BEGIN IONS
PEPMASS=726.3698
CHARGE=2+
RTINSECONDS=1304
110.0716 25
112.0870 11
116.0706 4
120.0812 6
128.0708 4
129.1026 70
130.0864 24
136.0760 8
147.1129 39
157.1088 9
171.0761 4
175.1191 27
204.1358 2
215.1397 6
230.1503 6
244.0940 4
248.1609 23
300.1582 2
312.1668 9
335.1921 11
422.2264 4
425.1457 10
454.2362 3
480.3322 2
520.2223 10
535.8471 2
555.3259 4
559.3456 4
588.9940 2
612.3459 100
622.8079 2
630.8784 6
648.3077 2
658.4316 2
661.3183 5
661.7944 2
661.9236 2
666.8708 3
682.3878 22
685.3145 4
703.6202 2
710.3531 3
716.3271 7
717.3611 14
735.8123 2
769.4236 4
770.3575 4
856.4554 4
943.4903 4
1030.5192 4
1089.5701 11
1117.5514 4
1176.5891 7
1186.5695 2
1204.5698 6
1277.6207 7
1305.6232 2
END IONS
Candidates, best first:
1. RPLISDSSSSSSTK - high
Mods: none | Chemical formula: C58H102N18O25 | Theoretical neutral mass: 1450.7264 Da | Bond coverage: 10 of 13 | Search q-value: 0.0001 | Stretches of unproven order: P2-I4, S5-D6
Peak assignments: imm. R-NH3 (112.0870), y1-H2O (129.1026), y1-NH3 (130.0864), y1 (147.1129), y2-H2O (230.1503), y2 (248.1609), y3 (335.1921), y4 (422.2264), b4 (480.3322), y13 2+ (648.3077), b6 (682.3878), parent-H2O 2+ (717.3611), b7 (769.4236), y8 (770.3575), b8 (856.4554), b9 (943.4903), b10 (1030.5192), b11 (1117.5514), a12 (1176.5891), b12-H2O (1186.5695), b12 (1204.5698), y13-H2O (1277.6207), b13 (1305.6232)

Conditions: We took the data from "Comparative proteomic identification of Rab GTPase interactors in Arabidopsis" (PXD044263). Sample species: Arabidopsis thaliana. Sample details: strain: Col-0; material: roots; treatment: naphthyl acetic acid; dose: 5 µM; time: 3 days after treatment (17 days growth); medium: 0.3x Murashige and Skoog, 1% sucrose, liquid; extract: anti-GFP co-immunoprecipitation of crosslinked microsomes. Proteolytic enzyme: trypsin. Instrument = Q Exactive.